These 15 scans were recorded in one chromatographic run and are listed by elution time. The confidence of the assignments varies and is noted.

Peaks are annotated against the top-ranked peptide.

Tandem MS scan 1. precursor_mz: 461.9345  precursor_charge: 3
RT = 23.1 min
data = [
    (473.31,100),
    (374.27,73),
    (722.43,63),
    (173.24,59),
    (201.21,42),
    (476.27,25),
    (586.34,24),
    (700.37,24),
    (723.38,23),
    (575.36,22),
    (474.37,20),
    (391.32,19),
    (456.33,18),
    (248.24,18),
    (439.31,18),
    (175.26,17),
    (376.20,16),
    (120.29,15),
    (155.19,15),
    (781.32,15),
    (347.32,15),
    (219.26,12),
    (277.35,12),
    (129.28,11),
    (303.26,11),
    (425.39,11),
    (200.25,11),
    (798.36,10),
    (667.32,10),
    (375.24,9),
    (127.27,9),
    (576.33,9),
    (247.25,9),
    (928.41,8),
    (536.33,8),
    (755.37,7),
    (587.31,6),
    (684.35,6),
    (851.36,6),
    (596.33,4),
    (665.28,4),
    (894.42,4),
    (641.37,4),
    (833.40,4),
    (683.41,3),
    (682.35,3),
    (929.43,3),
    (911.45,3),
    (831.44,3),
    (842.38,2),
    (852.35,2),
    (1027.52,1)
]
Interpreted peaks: y1 (175.26); y2 (303.26); y3 (374.27); y4 (473.31); y5 (586.34); y6 (700.37); y7 (831.44); y8 (928.41); y9 (1027.52); b5²⁺ (277.35); b6 (684.35); b7 (798.36); b8 (911.45); y6-NH3 (683.41); b4-NH3 (439.31); b5-NH3 (536.33); b11-H2O²⁺ (596.33); y3+i (375.24); y4+i (474.37); y5+i (587.31); y8+i (929.43)
Proposed peptide: KGK(carb)VPMNIVAQR
Probability correct: 0.70
Other possibilities: K(carb)GKVPMNIVAQR (prob. 0.20)
Localization is not certain.

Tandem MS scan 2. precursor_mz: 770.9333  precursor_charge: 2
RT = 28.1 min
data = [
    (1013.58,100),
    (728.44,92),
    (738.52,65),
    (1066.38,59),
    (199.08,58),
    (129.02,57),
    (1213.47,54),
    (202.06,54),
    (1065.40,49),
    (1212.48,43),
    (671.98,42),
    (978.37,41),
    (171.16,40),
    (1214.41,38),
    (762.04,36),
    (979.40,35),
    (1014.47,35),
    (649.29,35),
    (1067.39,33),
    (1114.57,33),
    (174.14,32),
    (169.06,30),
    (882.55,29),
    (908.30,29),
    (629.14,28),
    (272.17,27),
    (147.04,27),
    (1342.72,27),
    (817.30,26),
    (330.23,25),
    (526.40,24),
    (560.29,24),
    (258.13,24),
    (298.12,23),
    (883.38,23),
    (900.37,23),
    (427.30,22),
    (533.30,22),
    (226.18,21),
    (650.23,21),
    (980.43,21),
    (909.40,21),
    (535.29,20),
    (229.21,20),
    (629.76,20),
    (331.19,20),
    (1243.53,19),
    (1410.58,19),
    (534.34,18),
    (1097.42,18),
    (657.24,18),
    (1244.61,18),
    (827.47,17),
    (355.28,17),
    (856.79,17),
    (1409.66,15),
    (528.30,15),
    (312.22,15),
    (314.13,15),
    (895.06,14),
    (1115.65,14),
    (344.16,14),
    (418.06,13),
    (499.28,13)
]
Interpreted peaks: y1 (147.04); y4 (533.30); y7 (817.30); y9 (1013.58); y10 (1114.57); y11 (1243.53); y12 (1342.72); y12²⁺ (671.98); b2 (199.08); b3 (298.12); b4 (427.30); b5 (528.30); y1-H2O (129.02); y2-H2O (258.13); a2 (171.16); precursor-H2O²⁺ (762.04); y9+i (1014.47); y10+i (1115.65); y11+i (1244.61)
Proposed peptide: VVVETPVGLNEKQ(deam)K
Probability correct: 0.95
Other possibilities: none in contention
Modified residues: deamidation on Q13 | Mass error: +0.8 ppm | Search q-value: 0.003

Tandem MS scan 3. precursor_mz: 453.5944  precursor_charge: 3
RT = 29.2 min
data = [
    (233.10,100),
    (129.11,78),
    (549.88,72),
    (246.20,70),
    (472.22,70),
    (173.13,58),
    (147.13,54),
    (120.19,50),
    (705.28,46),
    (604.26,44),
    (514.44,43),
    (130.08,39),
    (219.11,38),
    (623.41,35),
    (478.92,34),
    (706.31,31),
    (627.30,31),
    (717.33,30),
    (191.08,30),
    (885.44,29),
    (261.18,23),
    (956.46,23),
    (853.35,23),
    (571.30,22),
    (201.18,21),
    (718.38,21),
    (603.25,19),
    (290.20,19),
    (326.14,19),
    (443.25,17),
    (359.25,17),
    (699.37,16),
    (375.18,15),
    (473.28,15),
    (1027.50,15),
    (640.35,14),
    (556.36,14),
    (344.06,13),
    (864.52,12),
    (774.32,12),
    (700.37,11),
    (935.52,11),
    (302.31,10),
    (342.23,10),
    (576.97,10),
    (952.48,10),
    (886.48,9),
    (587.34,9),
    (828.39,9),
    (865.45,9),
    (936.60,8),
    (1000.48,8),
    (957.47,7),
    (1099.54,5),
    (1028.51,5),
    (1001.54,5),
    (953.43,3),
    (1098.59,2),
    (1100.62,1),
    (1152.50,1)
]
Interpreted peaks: y1 (147.13); y2 (246.20); y3 (375.18); y4 (472.22); y5 (571.30); y6 (699.37); y7 (828.39); y8 (885.44); y8²⁺ (443.25); y9 (956.46); y9²⁺ (478.92); y10 (1027.50); y10²⁺ (514.44); y11 (1098.59); y11²⁺ (549.88); y12²⁺ (623.41); b2 (261.18); y1-H2O (129.11); a2 (233.10); immonium F (120.19); y4+i (473.28); y8+i (886.48); y9+i (957.47); y10+i (1028.51)
Proposed peptide: LFAAAGQ(deam)KVPEVK
Probability correct: 0.98
Other possibilities: none in contention
Modified residues: deamidation on Q7 | Mass error: +0.6 ppm | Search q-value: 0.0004

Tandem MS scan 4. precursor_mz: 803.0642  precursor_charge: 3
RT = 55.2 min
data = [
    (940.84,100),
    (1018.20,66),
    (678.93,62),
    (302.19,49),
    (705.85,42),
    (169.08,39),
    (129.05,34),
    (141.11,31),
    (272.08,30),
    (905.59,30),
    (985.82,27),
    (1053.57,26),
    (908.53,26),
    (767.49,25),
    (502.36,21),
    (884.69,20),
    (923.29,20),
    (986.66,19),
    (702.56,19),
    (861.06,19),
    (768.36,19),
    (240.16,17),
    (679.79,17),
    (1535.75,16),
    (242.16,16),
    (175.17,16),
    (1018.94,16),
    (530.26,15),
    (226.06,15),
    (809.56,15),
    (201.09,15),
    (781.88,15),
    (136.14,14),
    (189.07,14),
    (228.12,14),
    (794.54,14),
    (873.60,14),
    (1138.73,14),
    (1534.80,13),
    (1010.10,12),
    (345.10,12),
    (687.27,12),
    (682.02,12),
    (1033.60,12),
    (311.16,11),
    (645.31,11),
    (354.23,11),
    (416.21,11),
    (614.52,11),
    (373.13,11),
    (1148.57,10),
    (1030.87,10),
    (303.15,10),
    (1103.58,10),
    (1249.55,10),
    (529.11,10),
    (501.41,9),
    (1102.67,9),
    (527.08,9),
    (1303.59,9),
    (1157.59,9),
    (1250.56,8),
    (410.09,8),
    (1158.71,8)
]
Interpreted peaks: y5 (530.26); y9²⁺ (502.36); y14 (1534.80); y16²⁺ (905.59); y18²⁺ (1018.20); y18³⁺ (678.93); y19²⁺ (1053.57); y21²⁺ (1138.73); b2 (189.07); b3 (302.19); b4 (373.13); y1-H2O (129.05); y2-NH3 (201.09); y3-NH3 (272.08); y6 or b12²⁺ (645.31)
Proposed peptide: MGIAPQQM(ox)LFVGDSRN(deam)DIQAAK
Probability correct: 0.80
Other possibilities: none in contention

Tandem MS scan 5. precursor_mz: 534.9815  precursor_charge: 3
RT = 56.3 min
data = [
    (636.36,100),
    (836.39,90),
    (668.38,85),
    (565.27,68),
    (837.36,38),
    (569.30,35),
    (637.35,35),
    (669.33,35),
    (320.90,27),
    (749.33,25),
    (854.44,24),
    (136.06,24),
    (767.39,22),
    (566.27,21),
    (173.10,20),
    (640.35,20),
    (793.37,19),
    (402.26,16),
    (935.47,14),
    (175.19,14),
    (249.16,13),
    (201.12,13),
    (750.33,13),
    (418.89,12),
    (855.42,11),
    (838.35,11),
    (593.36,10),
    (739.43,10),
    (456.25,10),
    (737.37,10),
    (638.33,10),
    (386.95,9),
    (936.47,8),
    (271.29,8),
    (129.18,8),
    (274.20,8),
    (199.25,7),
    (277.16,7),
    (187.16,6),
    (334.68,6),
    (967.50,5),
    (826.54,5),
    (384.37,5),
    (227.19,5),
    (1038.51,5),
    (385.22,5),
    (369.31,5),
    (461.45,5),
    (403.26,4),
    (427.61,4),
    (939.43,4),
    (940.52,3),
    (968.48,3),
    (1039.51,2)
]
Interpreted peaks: y1 (175.19); y2 (274.20); y3 (402.26); y4 (565.27); y5 (636.36); y6 (749.33); y7 (836.39); y8 (935.47); b4 (456.25); b5 (569.30); b6 (668.38); b6²⁺ (334.68); b7 (767.39); b7²⁺ (384.37); b8 (854.44); b8²⁺ (427.61); b9 (967.50); b10 (1038.51); a6 (640.35); y7²⁺ or b8-H2O²⁺ (418.89); immonium Y (136.06); y3+i (403.26); y4+i (566.27); y5+i (637.35); b6+i (669.33); y6+i (750.33); y7+i (837.36); b8+i (855.42); y8+i (936.47); b9+i (968.48); b10+i (1039.51)
Proposed peptide: (ac)-VAKDLVVSLAYQVR
Probability correct: 0.55
Other possibilities: VAK(ac)DLVVSLAYQVR (prob. 0.10)
Localization is not certain.

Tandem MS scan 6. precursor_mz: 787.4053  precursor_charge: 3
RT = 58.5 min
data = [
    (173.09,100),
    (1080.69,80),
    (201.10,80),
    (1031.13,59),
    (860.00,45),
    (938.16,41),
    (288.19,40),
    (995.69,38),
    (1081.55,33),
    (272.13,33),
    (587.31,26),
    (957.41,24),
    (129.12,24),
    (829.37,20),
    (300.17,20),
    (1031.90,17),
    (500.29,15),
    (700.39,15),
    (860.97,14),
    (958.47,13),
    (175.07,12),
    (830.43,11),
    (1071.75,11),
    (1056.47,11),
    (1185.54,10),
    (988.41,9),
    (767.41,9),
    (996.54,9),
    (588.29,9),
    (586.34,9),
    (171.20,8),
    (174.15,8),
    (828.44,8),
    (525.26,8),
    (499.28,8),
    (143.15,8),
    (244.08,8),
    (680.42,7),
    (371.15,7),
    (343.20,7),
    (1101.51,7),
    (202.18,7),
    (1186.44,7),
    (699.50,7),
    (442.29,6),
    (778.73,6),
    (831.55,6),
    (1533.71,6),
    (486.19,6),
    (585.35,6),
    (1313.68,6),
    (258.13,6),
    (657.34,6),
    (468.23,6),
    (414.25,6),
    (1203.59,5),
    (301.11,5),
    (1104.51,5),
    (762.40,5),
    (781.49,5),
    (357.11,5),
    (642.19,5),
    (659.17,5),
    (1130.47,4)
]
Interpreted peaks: y1 (175.07); y2 (288.19); y4 (500.29); y5 (587.31); y6 (700.39); y7 (829.37); y8 (957.41); y9 (1056.47); y10 (1185.54); y11 (1313.68); y11²⁺ (657.34); y13 (1533.71); y13²⁺ (767.41); y15²⁺ (860.00); y17²⁺ (938.16); y18²⁺ (995.69); y19²⁺ (1031.13); y20²⁺ (1080.69); b2 (201.10); b3 (300.17); b4 (371.15); b5 (486.19); b7 (642.19); y20-H2O²⁺ (1071.75); b5-H2O (468.23); b6-H2O (525.26); a2 (173.09); a3 (272.13); a4 (343.20); precursor-H2O³⁺ (781.49); y7+i (830.43); y8+i (958.47); y10+i (1186.44)
Proposed peptide: TVVADGVGQGYKEVQEISPN(deam)LR
Probability correct: 0.98
Other possibilities: none in contention
Modified residues: deamidation on N20 | Mass error: -3.3 ppm | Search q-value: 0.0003

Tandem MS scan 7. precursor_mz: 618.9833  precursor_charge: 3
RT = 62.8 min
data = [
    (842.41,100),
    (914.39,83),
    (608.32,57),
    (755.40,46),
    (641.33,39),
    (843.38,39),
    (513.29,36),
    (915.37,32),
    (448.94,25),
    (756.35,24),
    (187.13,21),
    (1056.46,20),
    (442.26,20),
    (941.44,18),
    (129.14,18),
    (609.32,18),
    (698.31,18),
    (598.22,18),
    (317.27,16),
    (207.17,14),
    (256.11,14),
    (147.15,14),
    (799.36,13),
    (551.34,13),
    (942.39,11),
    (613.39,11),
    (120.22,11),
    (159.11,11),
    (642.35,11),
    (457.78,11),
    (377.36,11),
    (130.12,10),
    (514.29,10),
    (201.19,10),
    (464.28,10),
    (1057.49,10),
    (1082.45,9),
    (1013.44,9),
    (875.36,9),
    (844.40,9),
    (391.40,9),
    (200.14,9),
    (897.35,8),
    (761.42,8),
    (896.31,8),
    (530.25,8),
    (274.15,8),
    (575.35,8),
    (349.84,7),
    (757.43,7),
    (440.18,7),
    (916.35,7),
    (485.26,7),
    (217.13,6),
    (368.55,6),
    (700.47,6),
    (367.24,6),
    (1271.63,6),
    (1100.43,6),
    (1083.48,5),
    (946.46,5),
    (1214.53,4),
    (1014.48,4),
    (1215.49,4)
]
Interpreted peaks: y1 (147.15); y3 (317.27); y3²⁺ (159.11); y4 (464.28); y5 (551.34); y6 (608.32); y7 (755.40); y8 (842.41); y9 (941.44); y10 (1056.46); y12 (1214.53); b4 (442.26); b5 (513.29); b6 (641.33); b7 (698.31); b7²⁺ (349.84); b8 (799.36); b9 (914.39); b9²⁺ (457.78); b10 (1013.44); b11 (1100.43); y1-H2O (129.14); b9-H2O (896.31); b9-NH3 (897.35); b9-H2O²⁺ (448.94); a5 (485.26); b5+i (514.29); y6+i (609.32); b6+i (642.35); y7+i (756.35); y8+i (843.38); b9+i (915.37); y9+i (942.39); b10+i (1014.48); y10+i (1057.49); y12+i (1215.49)
Proposed peptide: N(deam)RGLAQGTDVSFGSFGLK
Probability correct: 0.85
Other possibilities: none in contention
Modified residues: deamidation on N1 | Mass error: +0.5 ppm

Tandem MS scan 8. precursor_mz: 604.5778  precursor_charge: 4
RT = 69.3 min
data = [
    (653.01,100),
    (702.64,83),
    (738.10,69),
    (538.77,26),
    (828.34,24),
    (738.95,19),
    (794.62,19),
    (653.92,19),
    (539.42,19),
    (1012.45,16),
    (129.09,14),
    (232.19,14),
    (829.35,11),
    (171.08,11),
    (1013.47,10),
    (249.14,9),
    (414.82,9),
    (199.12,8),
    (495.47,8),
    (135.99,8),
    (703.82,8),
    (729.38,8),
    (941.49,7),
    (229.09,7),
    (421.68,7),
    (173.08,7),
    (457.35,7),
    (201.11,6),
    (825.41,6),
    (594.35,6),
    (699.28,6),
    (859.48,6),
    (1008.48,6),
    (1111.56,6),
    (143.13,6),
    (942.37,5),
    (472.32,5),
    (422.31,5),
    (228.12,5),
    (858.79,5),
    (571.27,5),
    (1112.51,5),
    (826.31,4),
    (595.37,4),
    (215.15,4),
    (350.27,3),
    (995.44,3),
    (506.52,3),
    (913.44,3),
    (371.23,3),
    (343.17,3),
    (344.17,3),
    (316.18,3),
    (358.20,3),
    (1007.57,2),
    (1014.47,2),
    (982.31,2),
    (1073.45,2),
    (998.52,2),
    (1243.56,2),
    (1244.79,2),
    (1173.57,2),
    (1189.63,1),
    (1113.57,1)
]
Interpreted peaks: -
Proposed peptide: none found

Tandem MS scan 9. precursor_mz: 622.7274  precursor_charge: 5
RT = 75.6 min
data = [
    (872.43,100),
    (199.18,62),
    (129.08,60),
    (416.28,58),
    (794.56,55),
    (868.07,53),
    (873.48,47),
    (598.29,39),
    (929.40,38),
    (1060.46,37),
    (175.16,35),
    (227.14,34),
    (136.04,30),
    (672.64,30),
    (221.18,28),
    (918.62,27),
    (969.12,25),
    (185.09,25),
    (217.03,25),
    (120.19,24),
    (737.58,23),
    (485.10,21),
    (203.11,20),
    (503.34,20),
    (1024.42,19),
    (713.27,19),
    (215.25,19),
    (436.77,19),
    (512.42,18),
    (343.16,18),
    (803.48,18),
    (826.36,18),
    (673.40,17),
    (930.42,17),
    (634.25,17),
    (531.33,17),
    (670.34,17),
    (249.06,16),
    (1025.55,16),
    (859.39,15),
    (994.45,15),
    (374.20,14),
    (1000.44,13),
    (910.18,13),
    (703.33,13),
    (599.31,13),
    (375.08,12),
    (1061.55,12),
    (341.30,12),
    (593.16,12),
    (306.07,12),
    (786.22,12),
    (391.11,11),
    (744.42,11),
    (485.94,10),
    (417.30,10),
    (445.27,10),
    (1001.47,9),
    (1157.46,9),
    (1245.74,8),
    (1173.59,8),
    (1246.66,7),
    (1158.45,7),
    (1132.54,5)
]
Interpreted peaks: y3 (416.28); y4 (531.33); y7 (872.43); y7²⁺ (436.77); y8 (1000.44); y10 (1245.74); y12²⁺ (737.58); y13²⁺ (794.56); y14²⁺ (868.07); y15²⁺ (918.62); y16²⁺ (969.12); b2 (227.14); b6 (670.34); b9 (929.40); b10 (1060.46); b11 (1173.59); y1-H2O (129.08); a2 (199.18); y3+i (417.30); y7+i (873.48); b9+i (930.42); y8+i (1001.47); b10+i (1061.55)
Proposed peptide: LLEAKN(deam)STAMLTTFNEVNMKPIMDLRK
Probability correct: 0.95
Other possibilities: none in contention
Modified residues: deamidation on N6 | Mass error: -0.5 ppm | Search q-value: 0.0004

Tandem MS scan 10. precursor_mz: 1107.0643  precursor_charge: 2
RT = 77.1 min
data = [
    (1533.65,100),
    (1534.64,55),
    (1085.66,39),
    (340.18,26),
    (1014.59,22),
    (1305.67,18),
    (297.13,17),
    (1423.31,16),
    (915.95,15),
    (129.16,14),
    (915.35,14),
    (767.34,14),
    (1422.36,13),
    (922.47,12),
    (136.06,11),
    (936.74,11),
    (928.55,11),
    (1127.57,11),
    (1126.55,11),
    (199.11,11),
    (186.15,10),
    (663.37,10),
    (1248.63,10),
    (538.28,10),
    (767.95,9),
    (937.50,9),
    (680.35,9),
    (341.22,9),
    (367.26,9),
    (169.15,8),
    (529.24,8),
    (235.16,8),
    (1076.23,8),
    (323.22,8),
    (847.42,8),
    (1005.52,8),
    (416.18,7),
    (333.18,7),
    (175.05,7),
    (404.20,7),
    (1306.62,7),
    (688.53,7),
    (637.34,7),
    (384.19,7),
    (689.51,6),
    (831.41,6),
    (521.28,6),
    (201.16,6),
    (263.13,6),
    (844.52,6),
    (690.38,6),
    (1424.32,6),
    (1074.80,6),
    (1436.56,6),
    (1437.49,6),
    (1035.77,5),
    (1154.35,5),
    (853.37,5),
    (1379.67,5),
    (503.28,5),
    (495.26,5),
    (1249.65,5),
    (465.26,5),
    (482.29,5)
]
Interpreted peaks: y1 (175.05); y4 (416.18); y5 (529.24); y8 (922.47); y11 (1248.63); y12 (1305.67); y14 (1533.65); y14²⁺ (767.34); y15²⁺ (831.41); y17²⁺ (915.95); y19²⁺ (1014.59); b2 (186.15); b4 (384.19); b7 (680.35); y19-H2O²⁺ (1005.52); b7-NH3 (663.37); immonium Y (136.06); y11+i (1249.65); y12+i (1306.62); y14+i (1534.64)
Proposed peptide: (carb)-AAPTPAKPMGPNDYMVIGLAR
Probability correct: 0.80
Other possibilities: none in contention

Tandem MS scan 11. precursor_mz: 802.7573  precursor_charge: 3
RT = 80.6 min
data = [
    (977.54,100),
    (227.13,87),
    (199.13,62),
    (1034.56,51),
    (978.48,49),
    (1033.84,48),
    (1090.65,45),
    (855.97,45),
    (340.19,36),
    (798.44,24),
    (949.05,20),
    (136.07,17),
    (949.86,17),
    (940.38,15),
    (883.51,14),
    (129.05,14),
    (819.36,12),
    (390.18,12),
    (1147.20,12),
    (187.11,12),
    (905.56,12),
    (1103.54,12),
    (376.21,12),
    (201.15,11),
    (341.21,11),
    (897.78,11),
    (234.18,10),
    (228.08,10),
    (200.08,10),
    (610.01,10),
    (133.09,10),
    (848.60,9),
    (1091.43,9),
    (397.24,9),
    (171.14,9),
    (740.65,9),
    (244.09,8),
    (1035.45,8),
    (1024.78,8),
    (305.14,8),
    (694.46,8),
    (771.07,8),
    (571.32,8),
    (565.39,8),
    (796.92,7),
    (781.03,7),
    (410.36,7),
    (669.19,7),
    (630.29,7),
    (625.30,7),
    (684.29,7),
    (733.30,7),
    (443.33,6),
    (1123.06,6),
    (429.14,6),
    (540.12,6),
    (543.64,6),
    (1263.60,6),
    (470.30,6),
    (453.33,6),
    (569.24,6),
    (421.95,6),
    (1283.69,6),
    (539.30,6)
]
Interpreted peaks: y2 (234.18); y3 (305.14); y4 (376.21); y5 (539.30); y10 (940.38); y17²⁺ (855.97); y18²⁺ (905.56); y19²⁺ (949.05); y20²⁺ (977.54); y21²⁺ (1033.84); y22²⁺ (1090.65); y23²⁺ (1147.20); b2 (227.13); b3 (340.19); b4 (453.33); b13²⁺ (684.29); y1-H2O (129.05); y13-H2O²⁺ (625.30); a2 (199.13); precursor-H2O³⁺ (796.92); immonium Y (136.07)
Proposed peptide: ILIIGSVN(deam)GDRMPVAGMAAYAASK
Probability correct: 0.95
Other possibilities: none in contention
Modified residues: deamidation on N8 | Mass error: +2.2 ppm | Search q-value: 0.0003

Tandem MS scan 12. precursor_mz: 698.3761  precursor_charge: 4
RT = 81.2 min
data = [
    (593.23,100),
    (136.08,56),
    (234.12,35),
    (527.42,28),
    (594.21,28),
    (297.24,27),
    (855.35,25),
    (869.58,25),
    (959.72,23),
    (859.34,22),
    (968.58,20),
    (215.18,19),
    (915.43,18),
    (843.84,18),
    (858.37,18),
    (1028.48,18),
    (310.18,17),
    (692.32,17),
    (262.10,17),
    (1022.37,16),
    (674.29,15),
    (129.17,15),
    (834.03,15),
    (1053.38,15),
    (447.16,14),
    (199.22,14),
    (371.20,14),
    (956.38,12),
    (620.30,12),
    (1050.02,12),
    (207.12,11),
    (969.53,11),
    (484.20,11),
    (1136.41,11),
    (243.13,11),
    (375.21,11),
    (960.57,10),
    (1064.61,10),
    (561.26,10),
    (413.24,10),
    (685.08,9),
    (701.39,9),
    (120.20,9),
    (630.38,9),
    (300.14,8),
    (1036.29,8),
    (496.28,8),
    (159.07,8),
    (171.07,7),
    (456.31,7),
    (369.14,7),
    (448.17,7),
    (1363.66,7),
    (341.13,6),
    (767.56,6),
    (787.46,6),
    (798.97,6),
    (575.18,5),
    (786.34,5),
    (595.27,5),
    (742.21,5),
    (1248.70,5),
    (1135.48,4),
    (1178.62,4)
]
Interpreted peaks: y2 (310.18); y4 (496.28); y5 (593.23); y5²⁺ (297.24); y6 (692.32); y7 (855.35); y8 (956.38); y9 (1053.38); y9²⁺ (527.42); y23³⁺ (843.84); b2 (262.10); b3 (375.21); b5 (561.26); b6 (674.29); b7 (787.46); b8 (915.43); b15²⁺ (834.03); b16²⁺ (869.58); b18²⁺ (968.58); y5-H2O (575.18); a2 (234.12); b19²⁺ or y19-H2O²⁺ (1050.02); immonium Y (136.08); y5+i (594.21)
Proposed peptide: NFIDAIIKEK(ac)INPAGAPTYVPGEYK
Probability correct: 0.45
Other possibilities: NFIDAIIK(ac)EKINPAGAPTYVPGEYK (prob. 0.25)
Localization is not certain.

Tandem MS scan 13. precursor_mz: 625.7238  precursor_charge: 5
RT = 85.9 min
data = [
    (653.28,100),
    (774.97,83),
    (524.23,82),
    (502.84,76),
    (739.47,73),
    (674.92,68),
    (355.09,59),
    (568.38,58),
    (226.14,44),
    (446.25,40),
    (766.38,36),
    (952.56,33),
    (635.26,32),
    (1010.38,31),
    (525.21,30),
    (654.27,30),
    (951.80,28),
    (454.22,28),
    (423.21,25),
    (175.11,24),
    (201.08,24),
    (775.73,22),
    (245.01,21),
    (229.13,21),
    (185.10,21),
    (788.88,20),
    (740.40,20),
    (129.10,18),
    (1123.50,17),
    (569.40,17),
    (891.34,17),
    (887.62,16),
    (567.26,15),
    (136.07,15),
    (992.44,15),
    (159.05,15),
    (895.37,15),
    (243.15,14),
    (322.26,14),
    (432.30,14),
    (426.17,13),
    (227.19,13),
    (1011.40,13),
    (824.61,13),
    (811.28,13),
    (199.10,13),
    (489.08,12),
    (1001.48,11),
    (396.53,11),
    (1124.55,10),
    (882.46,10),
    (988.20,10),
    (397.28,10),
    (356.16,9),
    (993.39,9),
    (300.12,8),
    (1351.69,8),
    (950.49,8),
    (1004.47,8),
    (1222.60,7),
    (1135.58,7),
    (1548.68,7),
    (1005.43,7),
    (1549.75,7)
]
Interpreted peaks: y1 (175.11); y2 (322.26); y3 (423.21); y4 (524.23); y5 (653.28); y6 (766.38); y7 (895.37); y8 (1010.38); y9 (1123.50); y10 (1222.60); y11 (1351.69); y13²⁺ (788.88); y14²⁺ (824.61); b7 (891.34); b7²⁺ (446.25); b8²⁺ (502.84); b9 (1135.58); b9²⁺ (568.38); b11²⁺ (674.92); b12²⁺ (739.47); b13 (1548.68); b13²⁺ (774.97); b15²⁺ (887.62); b16²⁺ (951.80); b17²⁺ (1001.48); b16³⁺ or y5-H2O (635.26); y8-H2O or b17-H2O²⁺ (992.44); b8 or y25³⁺ (1004.47); immonium Y (136.07); y4+i (525.21); y5+i (654.27); y8+i (1011.40); y9+i (1124.55); b13+i (1549.75)
Proposed peptide: LHK(ac)AHYVLMNVEAPQEVIDELETTFR
Probability correct: 0.75
Other possibilities: (ac)-LHKAHYVLMNVEAPQEVIDELETTFR (prob. 0.05)
Localization is not certain.

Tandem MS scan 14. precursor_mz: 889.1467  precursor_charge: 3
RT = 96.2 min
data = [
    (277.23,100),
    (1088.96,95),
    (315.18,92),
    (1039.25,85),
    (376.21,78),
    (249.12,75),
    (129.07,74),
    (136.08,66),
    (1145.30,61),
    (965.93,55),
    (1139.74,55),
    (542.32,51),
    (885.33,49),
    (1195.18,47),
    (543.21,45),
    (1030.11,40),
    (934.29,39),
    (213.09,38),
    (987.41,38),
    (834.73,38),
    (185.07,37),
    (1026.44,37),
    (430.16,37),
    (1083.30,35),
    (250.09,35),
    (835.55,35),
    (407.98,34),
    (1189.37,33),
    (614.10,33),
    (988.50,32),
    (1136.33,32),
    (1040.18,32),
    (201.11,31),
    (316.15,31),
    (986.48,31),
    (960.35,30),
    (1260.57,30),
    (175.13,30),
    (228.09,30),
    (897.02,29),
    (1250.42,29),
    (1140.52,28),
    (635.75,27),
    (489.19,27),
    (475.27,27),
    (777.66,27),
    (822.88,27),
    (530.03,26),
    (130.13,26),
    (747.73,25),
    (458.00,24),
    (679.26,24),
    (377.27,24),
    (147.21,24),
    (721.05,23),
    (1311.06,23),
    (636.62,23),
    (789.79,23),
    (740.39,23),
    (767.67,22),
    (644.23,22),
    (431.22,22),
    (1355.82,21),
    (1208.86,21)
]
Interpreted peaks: y1 (147.21); y3 (315.18); y4 (430.16); y8 (885.33); y9 (986.48); y12²⁺ (679.26); y17²⁺ (965.93); y19²⁺ (1088.96); y21²⁺ (1195.18); b2 (277.23); b3 (376.21); b4 (489.19); b22²⁺ (1260.57); y1-H2O (129.07); a2 (249.12); immonium Y (136.08); b3+i (377.27)
Proposed peptide: LYVLVFTTEKDLQ(deam)QTTQLLDPAK
Probability correct: 0.45
Other possibilities: LYVLVFTTEKDLQQ(deam)TTQLLDPAK (prob. 0.40)
Localization is not certain.

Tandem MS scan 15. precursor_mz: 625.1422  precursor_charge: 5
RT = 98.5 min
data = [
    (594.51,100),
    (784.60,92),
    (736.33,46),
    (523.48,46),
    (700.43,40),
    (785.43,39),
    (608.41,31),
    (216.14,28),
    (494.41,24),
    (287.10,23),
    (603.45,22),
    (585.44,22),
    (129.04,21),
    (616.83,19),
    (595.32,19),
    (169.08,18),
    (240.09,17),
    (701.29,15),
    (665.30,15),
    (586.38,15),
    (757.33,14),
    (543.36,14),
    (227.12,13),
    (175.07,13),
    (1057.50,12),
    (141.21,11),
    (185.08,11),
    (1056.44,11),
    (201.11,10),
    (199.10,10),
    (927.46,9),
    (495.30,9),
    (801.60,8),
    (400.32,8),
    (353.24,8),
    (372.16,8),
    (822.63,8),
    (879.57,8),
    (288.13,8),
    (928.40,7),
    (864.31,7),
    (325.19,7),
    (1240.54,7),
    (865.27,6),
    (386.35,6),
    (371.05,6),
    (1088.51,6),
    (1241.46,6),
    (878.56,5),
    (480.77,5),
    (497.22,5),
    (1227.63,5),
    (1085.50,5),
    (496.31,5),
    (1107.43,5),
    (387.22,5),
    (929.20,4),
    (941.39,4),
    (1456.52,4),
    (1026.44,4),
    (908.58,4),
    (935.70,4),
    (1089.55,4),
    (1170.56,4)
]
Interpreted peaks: y1 (175.07); y4 (543.36); y6²⁺ (386.35); y8²⁺ (494.41); y10²⁺ (608.41); y12²⁺ (700.43); y13²⁺ (736.33); y14²⁺ (784.60); y14³⁺ (523.48); y16³⁺ (594.51); b2 (216.14); b3 (287.10); b4 (400.32); b12 (1227.63); y9-NH3 (1085.50); b2-NH3 (199.10); b9-H2O (908.58)
Proposed peptide: SQAIEGLVKAN(deam)DIDVPAALIDSEIDVLRR
Probability correct: 0.80
Other possibilities: SQAIEGLVKANDIDVPAALIDSEIDVLRR selected as M+1 (prob. 0.10)
The extra dalton could be deamidation or an isotope peak.

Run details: The proteins were cleaved with trypsin. MS/MS on Orbitrap Fusion, fragmentation by HCD. Expect fragment mass errors of up to 0.5 m/z.